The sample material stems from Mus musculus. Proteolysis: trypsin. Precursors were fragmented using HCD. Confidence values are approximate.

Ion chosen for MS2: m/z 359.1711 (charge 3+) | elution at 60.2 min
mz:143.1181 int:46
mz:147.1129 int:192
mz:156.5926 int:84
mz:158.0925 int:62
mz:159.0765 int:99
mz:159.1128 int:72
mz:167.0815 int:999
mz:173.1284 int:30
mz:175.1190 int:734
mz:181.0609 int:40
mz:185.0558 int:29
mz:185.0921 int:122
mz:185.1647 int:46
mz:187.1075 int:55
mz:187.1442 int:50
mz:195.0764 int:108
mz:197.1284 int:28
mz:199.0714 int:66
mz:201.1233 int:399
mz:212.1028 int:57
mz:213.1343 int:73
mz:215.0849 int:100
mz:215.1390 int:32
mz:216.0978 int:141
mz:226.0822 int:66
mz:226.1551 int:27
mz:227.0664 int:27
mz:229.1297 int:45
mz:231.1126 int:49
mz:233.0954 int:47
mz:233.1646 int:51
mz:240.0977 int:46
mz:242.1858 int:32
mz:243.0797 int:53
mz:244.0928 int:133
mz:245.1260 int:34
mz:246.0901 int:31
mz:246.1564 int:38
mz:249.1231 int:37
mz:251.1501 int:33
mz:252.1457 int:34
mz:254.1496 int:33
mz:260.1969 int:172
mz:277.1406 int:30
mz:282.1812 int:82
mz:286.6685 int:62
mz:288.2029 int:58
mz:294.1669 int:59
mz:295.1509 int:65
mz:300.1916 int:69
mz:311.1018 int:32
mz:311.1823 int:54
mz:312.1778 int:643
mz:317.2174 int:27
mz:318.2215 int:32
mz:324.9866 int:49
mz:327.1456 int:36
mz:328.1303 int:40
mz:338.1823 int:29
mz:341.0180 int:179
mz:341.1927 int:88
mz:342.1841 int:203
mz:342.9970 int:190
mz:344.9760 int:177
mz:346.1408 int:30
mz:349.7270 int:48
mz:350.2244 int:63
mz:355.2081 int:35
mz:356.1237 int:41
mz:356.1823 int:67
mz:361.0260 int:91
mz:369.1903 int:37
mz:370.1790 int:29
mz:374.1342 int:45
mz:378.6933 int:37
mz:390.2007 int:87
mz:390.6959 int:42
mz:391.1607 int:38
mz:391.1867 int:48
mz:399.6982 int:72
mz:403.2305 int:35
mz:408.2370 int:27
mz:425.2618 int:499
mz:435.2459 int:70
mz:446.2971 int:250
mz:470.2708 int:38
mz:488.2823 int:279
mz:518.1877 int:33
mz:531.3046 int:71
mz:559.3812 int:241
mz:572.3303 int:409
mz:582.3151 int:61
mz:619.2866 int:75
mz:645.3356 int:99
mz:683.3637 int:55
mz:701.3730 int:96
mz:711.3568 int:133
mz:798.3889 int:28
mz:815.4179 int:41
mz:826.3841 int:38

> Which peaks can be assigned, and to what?
175.1190 y_1, 312.1778 y_2, 156.5926 y_2++, 425.2618 y_3, 213.1343 y_3++, 572.3303 y_4, 286.6685 y_4++, 701.3730 y_5, 815.4179 y_6, 158.0925 y_1-NH3, 294.1669 y_2-H2O, 295.1509 y_2-NH3, 408.2370 y_3-NH3, 683.3637 y_5-H2O, 342.1841 y_5-H2O++, 798.3889 y_6-NH3, 399.6982 y_6-NH3++, 243.0797 b_2-H2O, 233.0954 a_2, 390.2007 int. EFI, 391.1607 int. NEF

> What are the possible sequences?
EMNEFIHR
Match confidence: 99%
Alternatives: none close